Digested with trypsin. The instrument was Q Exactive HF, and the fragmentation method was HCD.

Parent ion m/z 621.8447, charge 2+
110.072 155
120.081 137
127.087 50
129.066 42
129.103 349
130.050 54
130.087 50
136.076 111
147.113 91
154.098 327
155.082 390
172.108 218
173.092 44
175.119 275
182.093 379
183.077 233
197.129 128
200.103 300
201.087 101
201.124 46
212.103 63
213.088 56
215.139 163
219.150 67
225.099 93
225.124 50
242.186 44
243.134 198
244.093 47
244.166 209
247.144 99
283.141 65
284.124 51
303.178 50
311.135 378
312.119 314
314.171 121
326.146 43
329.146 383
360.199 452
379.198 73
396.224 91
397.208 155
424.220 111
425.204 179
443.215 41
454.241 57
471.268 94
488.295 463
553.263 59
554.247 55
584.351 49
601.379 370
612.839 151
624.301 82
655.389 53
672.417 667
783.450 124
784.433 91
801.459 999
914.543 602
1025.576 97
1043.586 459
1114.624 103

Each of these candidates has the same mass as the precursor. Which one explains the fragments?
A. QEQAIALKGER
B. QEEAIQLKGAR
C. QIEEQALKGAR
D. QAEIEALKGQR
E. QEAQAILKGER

D, QAEIEALKGQR.

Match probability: 0.99
Peak assignments: 175.119 = y(1) +R, 303.178 = y(2) +Q, 360.199 = y(3) +G, 488.295 = y(4) +K, 601.379 = y(5) +L, 672.417 = y(6) +A, 801.459 = y(7) +E, 914.543 = y(8) +I, 1043.586 = y(9) +E, 1114.624 = y(10) +A, 200.103 = b(2) +QA, 329.146 = b(3) +E, 471.268 = y(4)-NH3, 584.351 = y(5)-NH3, 655.389 = y(6)-NH3, 783.450 = y(7)-H2O, 784.433 = y(7)-NH3, 1025.576 = y(9)-H2O, 182.093 = b(2)-H2O, 183.077 = b(2)-NH3, 311.135 = b(3)-H2O, 312.119 = b(3)-NH3, 424.220 = b(4)-H2O, 425.204 = b(4)-NH3, 553.263 = b(5)-H2O, 554.247 = b(5)-NH3, 624.301 = b(6)-H2O, 172.108 = a(2), 612.839 = p-H2O++, 173.092 = int(AE-CO), 201.087 = int(AE), 215.139 = int(EI-CO), 225.124 = int(EI-H2O), 242.186 = int(LK), 243.134 = int(EI), 314.171 = int(AEI), 443.215 = int(AEIE)